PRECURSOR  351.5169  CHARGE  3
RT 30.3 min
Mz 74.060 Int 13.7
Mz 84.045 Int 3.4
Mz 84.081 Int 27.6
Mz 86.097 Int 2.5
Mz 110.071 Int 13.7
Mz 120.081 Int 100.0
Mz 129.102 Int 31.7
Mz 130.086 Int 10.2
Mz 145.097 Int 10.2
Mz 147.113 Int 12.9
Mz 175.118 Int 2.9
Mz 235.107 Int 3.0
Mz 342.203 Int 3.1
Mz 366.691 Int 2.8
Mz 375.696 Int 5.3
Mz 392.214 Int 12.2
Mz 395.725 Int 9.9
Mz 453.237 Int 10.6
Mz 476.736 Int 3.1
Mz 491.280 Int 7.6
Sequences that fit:
- FDGNKVSGTK: almost certain
Modified residues: none; Molecular formula: C45H73N13O16; Calculated mass: 1051.5298 Da; Precursor mass error: -0.9 ppm; Backbone bonds with an ion: 5 of 9; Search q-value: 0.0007; Protein: Outer membrane protein OprG (oprG, Q88QI8); Position in protein: 48-57; Protein's organism: Pseudomonas putida; Observed mass: 1051.529 Da; Residues whose order the peaks leave open: G3-K5, S7-T9
Fragment matches: 74.060 y1++ | 84.081 imm(K-NH3) | 120.081 imm(F) | 129.102 y1-H2O | 130.086 y1-NH3 | 147.113 y1 | 235.107 a2 | 392.214 y4 | 395.725 y8++ | 453.237 y9++ | 491.280 y5

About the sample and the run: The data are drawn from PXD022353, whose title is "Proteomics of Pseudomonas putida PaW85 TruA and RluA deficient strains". The sample under study is from Pseudomonas putida KT2440. The sample was digested using trypsin. Mass spectrometer: LTQ Orbitrap XL.